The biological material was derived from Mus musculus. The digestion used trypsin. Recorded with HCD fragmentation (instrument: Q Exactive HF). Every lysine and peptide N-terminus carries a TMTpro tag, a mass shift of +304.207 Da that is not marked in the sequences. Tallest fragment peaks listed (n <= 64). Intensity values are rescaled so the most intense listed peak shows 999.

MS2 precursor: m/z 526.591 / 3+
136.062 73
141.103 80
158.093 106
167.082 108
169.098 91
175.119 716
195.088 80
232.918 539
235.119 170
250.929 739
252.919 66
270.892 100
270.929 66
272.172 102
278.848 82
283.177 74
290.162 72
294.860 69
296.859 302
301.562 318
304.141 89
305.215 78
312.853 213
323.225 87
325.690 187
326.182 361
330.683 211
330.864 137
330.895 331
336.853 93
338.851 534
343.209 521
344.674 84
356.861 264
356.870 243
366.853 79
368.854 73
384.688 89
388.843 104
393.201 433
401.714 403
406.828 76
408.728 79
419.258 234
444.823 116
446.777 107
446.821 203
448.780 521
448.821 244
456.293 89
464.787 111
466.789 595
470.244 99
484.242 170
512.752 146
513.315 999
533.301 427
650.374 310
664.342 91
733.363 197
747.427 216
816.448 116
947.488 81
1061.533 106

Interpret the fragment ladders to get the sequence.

In neutral form, the 3+ precursor at m/z 526.591 has a mass of 1576.751 Da.

Start at 19.018 (water plus a proton) and follow the y series from the C-terminus:
y1 175.119: +156.101 = R
y3 343.209: +168.090 = a gap consistent with A + P
y4 456.293: +113.084 = L/I
y5 513.315: +57.022 = G
y6 650.374: +137.059 = H
y7 747.427: +97.053 = P
Whole peptide (MH+) minus the last y ion: 830.33 = residues not identified by this step

b series, N-terminal end first, starting from the mass of a proton (1.007):
b1 419.258: +418.251 = N with the terminal +304.21
b2 533.301: +114.043 = N
b3 664.342: +131.041 = M

The complement of y 747.427 lies 167.00 from b 664.342: S(+79.97)

Sequence with mass gaps: NNMS(+79.97)PHGL[gap 168.090]R. Read L as L or I.

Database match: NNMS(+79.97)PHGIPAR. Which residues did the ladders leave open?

168.090 = PA (calculated 168.090)
The whole peptide comes to 1576.751 Da, against 1576.751 measured.

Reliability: 0.99
Ion assignments: y1 (175.119) | y3 (343.209) | y4 (456.293) | y5 (513.315) | y6 (650.374) | y6²⁺ (325.690) | y7 (747.427) | b1 (419.258) | b2 (533.301) | b3 (664.342) | y1-NH3 (158.093) | y3-NH3 (326.182) | y8-H3PO4 (816.448) | y8-H3PO4²⁺ (408.728) | y9-H3PO4 (947.488) | y10-H3PO4 (1061.533) | b4-H3PO4 (733.363) | b6-H3PO4²⁺ (484.242) | b7-H3PO4²⁺ (512.752) | whole tag (305.215)